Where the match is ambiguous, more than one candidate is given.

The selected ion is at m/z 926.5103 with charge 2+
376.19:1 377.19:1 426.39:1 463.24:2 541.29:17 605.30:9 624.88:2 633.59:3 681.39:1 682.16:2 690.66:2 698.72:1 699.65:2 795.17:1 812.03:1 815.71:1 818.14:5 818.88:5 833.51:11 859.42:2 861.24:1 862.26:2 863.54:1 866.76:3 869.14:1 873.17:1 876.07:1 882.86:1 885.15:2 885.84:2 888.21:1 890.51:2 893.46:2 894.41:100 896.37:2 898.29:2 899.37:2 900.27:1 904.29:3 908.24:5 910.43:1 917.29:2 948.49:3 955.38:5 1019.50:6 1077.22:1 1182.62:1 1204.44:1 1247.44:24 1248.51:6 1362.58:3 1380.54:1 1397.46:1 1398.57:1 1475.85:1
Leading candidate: [TMT6plex]-M[Oxidation]LN[Deamidated]GLEDSIGLSK[TMT6plex] [very strong, 98%]
PTMs: a TMT 6/10/11-plex tag on the N-terminus, oxidation on M1, deamidation on N3 and a TMT 6/10/11-plex tag on K13
Chemical formula: C74[13C]8H140N16[15N]2O27S
From protein: Leucine-rich PPR motif-containing protein, mitochondrial (LRPPRC, P42704)
Position in protein: 1164-1176
Neutral mass: 1851.006 Da
Order not fixed by the main ion series: M1-L2, G4-E6, S8-I9, G10-K13
Ion assignments: 605.30 = b3, 633.59 = y4, 833.51 = y6, 904.29 = b6, 948.49 = y7, 1019.50 = b7, 1247.44 = y10, 1248.51 = y10 13C, 1362.58 = y11

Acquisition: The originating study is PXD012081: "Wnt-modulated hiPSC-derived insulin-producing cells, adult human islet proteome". Species: Homo sapiens. Sample details: run type: fraction series; material: hiPSC-derived pancreatic endocrine cells and adult pancreatic islets (mixed in TMT pool); extract: basic pH reversed-phase peptide fraction. Proteins were proteolysed with trypsin. The spectra come from Orbitrap Fusion, and fragmentation was by CID. Fragments were measured at unit resolution, so match them within 0.5 m/z.